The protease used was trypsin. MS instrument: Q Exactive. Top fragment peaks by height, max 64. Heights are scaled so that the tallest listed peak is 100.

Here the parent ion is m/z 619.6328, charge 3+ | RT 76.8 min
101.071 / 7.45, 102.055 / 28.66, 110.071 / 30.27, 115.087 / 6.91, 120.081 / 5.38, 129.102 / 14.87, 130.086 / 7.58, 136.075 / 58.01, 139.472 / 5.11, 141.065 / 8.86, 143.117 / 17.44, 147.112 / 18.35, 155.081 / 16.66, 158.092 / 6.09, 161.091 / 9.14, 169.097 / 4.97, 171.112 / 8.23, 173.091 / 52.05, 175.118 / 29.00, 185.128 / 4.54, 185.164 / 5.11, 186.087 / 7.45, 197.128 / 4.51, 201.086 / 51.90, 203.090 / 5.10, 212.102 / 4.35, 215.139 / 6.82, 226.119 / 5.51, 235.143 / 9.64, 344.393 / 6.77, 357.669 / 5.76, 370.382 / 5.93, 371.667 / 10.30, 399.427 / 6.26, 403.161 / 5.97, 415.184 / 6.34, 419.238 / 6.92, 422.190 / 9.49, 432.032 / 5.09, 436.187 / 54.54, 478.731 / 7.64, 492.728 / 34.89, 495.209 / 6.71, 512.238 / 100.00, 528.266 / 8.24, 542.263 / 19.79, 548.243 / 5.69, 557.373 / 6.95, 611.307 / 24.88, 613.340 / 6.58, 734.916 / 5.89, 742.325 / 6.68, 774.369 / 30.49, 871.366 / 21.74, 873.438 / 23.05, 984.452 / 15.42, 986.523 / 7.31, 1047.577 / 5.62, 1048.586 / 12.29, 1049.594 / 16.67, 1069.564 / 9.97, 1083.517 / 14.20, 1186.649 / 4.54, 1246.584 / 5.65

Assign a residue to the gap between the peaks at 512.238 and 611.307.
A difference of 99.069 is observed; it matches valine (V), residue mass 99.068.

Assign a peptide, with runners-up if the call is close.
1) (pyro)-QLAHDGHELVYVPCHR, probability 0.99

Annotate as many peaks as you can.
512.24,y4
136.08,imm Y
436.19,b8^2
492.73,b9^2
774.37,y6
110.07,imm H
175.12,y1
102.06,imm E
611.31,y5
873.44,y7
871.37,b8
542.26,b10^2
984.45,b9
1083.52,b10
371.67,b7^2
101.07,imm Q
986.52,y8
495.21,y4-NH3
742.33,b7
415.18,y3
158.09,y1-NH3
548.24,b5
1246.58,b11
185.13,int(LA)
197.13,a2

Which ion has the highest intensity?
The peak at m/z 512.238 belongs to y4, i.e. the last 4 residues (PCHR), charge 1+.